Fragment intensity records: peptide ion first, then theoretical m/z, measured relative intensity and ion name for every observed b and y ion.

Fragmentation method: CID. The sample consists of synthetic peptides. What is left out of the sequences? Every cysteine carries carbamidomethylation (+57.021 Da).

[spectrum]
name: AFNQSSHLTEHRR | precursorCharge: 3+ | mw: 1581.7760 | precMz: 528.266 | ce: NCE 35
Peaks
m_z 166.114 rel 1 id y2(2+)
m_z 175.119 rel 2 id y1
m_z 219.113 rel 6 id b2
m_z 234.643 rel 4 id y3(2+)
m_z 299.164 rel 1 id y4(2+)
m_z 331.220 rel 1 id y2
m_z 333.156 rel 2 id b3
m_z 349.688 rel 1 id y5(2+)
m_z 386.672 rel 1 id b7(2+)
m_z 406.230 rel 2 id y6(2+)
m_z 443.214 rel 1 id b8(2+)
m_z 461.214 rel 3 id b4
m_z 468.279 rel 4 id y3
m_z 474.760 rel 3 id y7(2+)
m_z 493.738 rel 2 id b9(2+)
m_z 518.276 rel 10 id y8(2+)
m_z 548.246 rel 1 id b5
m_z 558.259 rel 1 id b10(2+)
m_z 561.792 rel 14 id y9(2+)
m_z 597.322 rel 1 id y4
m_z 625.821 rel 21 id y10(2+)
m_z 626.789 rel 4 id b11(2+)
m_z 635.278 rel 1 id b6
m_z 682.843 rel 100 id y11(2+)
m_z 698.369 rel 2 id y5
m_z 704.839 rel 3 id b12(2+)
m_z 756.377 rel 4 id y12(2+)
m_z 772.337 rel 1 id b7
m_z 811.453 rel 1 id y6
m_z 885.421 rel 1 id b8
m_z 986.469 rel 1 id b9
m_z 1035.544 rel 1 id y8
m_z 1115.512 rel 1 id b10

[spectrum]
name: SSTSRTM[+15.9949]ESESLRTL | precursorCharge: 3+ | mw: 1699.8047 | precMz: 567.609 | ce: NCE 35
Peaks
m_z 175.071 rel 3 id b2
m_z 195.129 rel 1 id y3(2+)
m_z 233.150 rel 4 id y2
m_z 260.130 rel 1 id b5(2+)
m_z 276.119 rel 1 id b3
m_z 295.187 rel 2 id y5(2+)
m_z 359.708 rel 1 id y6(2+)
m_z 363.151 rel 1 id b4
m_z 384.171 rel 4 id b7(2+)
m_z 389.251 rel 13 id y3
m_z 403.224 rel 4 id y7(2+)
m_z 448.693 rel 8 id b8(2+)
m_z 467.746 rel 3 id y8(2+)
m_z 492.209 rel 18 id b9(2+)
m_z 502.335 rel 17 id y4
m_z 519.252 rel 5 id b5
m_z 541.263 rel 5 id y9(2+)
m_z 556.730 rel 45 id b10(2+)
m_z 589.367 rel 51 id y5
m_z 591.787 rel 12 id y10(2+)
m_z 600.246 rel 14 id b11(2+)
m_z 620.300 rel 2 id b6
m_z 656.788 rel 5 id b12(2+)
m_z 669.838 rel 7 id y11(2+)
m_z 713.354 rel 35 id y12(2+)
m_z 718.409 rel 22 id y6
m_z 734.838 rel 20 id b13(2+)
m_z 763.878 rel 100 id y13(2+)
m_z 767.335 rel 5 id b7
m_z 785.362 rel 19 id b14(2+)
m_z 805.441 rel 9 id y7
m_z 807.394 rel 6 id y14(2+)
m_z 896.378 rel 4 id b8
m_z 934.484 rel 4 id y8
m_z 983.410 rel 2 id b9
m_z 1081.519 rel 1 id y9
m_z 1112.452 rel 1 id b10
m_z 1182.567 rel 1 id y10
m_z 1199.484 rel 1 id b11

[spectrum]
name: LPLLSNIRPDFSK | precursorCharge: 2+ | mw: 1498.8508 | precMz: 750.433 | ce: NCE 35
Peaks
m_z 211.144 rel 1 id b2
m_z 234.145 rel 2 id y2
m_z 324.228 rel 17 id b3
m_z 375.201 rel 5 id y6(2+)
m_z 381.213 rel 26 id y3
m_z 431.743 rel 1 id y7(2+)
m_z 437.312 rel 9 id b4
m_z 454.290 rel 1 id b8(2+)
m_z 496.240 rel 2 id y4
m_z 524.344 rel 3 id b5
m_z 532.280 rel 2 id y9(2+)
m_z 560.330 rel 4 id b10(2+)
m_z 588.822 rel 30 id y10(2+)
m_z 593.293 rel 29 id y5
m_z 633.864 rel 3 id b11(2+)
m_z 638.387 rel 7 id b6
m_z 645.364 rel 22 id y11(2+)
m_z 677.380 rel 8 id b12(2+)
m_z 693.891 rel 100 id y12(2+)
m_z 862.478 rel 14 id y7
m_z 907.572 rel 37 id b8
m_z 976.521 rel 22 id y8
m_z 1004.625 rel 1 id b9
m_z 1063.553 rel 66 id y9
m_z 1119.652 rel 51 id b10
m_z 1176.637 rel 26 id y10
m_z 1266.720 rel 9 id b11
m_z 1289.721 rel 20 id y11
m_z 1353.753 rel 12 id b12
m_z 1386.774 rel 2 id y12